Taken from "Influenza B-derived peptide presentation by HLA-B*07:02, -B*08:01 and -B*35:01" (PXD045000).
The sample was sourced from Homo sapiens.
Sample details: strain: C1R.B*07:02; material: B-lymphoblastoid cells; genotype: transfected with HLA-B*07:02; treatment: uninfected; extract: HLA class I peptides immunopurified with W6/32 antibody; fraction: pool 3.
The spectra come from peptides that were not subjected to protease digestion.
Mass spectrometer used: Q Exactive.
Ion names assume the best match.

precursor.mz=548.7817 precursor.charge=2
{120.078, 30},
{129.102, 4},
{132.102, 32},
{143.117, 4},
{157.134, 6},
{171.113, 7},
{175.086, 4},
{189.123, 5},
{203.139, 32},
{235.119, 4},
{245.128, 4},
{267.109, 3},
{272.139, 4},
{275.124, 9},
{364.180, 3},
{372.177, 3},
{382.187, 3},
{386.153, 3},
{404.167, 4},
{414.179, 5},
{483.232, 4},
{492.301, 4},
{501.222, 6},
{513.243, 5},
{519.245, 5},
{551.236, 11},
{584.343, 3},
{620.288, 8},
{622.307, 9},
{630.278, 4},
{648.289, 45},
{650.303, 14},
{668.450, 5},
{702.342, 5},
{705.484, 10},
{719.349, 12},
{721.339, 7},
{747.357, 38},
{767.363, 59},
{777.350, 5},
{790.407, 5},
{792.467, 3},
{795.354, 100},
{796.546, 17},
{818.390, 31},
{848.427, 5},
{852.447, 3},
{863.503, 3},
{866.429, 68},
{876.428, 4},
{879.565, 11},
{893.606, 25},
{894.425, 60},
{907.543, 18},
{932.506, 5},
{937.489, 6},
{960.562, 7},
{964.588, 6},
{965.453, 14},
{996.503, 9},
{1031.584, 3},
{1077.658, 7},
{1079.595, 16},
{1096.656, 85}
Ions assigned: y1 +L at 132.102, y2 +A at 203.139, b2 +FP at 245.128, b3 +H at 382.187, b4 +H at 519.245, b5 +E at 648.289, b6 +F at 795.354, b7 +V at 894.425, b8 +A at 965.453, b8^2 at 483.232, b3-H2O at 364.180, b5-H2O at 630.278, b6-H2O at 777.350, a6 at 767.363, a7 at 866.429, int(PHH) at 372.177, int(HHE) at 404.167, int(HEF) at 414.179, int(PHHE) at 501.222, int(HEFV) at 513.243, int(HHEF) at 551.236, int(PHHEFV) at 747.357
Proposed sequence: FPHHEFVAL
Certainty: near certain
Formula: C54H73N13O12 | Calculated mass: 1095.5502 Da | Precursor mass error: -1.2 ppm | Explained intensity: 54% | Cleavages seen: 7 of 8 | From protein: UDP-N-acetylglucosamine--dolichyl-phosphate N-acetylglucosaminephosphotransferase (DPAGT1, Q9H3H5) | Position in protein: 90-98 | Taxon: Homo sapiens | Neutral mass: 1095.549 Da | Order taken from the database: F1-P2